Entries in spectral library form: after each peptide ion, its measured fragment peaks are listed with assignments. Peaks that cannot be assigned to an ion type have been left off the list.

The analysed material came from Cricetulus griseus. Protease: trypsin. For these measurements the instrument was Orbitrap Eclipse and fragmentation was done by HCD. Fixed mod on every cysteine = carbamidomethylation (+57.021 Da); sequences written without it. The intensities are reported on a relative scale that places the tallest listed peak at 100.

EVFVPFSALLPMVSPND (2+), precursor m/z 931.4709
157.10	6	SP-CO internal
185.09	8	SP internal
201.12	9	a2
212.10	17	PN internal
229.12	16	b2
248.09	17	y2
328.11	15	y3-NH3
345.14	100	y3
358.17	8	b3-H2O
376.19	24	b3
415.20	8	PMVS internal
432.17	40	y4
475.26	8	b4
516.28	16	PFSAL internal
629.36	23	PFSALL internal
742.31	5	y7-NH3
759.33	56	y7
872.41	5	y8
877.44	5	b8
990.54	7	b9
991.53	8	b9 isotope
1103.61	6	b10
1104.61	6	b10 isotope
How sure: high

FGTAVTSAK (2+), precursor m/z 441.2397
120.08	100	immonium F
129.10	22	y1-H2O
130.09	8	y1-NH3
147.11	18	y1
177.10	13	a2
201.12	7	y2-NH3
205.10	14	b2
218.15	6	y2
305.18	8	y3
330.19	8	y7-H2O++
358.70	23	y8-H2O++
406.23	8	y4
432.23	18	prec-H2O++
505.30	11	y5
576.33	23	y6
677.38	15	y7
716.40	11	y8-H2O
734.41	29	y8
How sure: high